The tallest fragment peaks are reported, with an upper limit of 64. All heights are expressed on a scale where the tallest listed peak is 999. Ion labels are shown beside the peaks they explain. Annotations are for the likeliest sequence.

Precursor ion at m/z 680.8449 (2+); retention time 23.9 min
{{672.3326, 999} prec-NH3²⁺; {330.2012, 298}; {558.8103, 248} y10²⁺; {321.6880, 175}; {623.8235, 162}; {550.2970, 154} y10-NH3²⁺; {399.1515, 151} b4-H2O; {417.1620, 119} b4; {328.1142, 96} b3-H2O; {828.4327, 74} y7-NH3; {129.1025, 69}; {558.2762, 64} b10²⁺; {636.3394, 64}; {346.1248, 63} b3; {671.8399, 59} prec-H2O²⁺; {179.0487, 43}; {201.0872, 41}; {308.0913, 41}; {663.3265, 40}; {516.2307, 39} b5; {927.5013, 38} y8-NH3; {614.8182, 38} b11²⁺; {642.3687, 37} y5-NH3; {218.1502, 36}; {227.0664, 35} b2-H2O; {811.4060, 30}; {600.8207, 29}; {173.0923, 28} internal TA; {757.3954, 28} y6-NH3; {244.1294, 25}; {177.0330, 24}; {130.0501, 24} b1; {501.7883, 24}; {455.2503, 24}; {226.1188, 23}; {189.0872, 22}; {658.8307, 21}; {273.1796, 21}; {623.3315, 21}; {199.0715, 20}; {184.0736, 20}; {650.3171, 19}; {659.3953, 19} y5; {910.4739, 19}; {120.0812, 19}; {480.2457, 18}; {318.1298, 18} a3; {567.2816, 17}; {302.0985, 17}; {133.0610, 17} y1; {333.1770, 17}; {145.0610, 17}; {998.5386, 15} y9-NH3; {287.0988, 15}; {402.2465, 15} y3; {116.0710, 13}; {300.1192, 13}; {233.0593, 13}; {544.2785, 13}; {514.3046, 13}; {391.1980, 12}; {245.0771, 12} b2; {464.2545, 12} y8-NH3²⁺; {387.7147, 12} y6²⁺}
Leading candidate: [Acetyl]-SDTAVADTRRLN (confident, 99%)
Bond coverage: 10 of 11
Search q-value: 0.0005
From protein: Sorting nexin-12 (Snx12, O70493)
Organism: Mus musculus
Measured neutral mass: 1359.675 Da
Residues whose order the peaks leave open: T8-R9

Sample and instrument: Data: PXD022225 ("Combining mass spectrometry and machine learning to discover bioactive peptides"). Source species: Mus musculus. No protease was added before measurement. The method of fragmentation was HCD.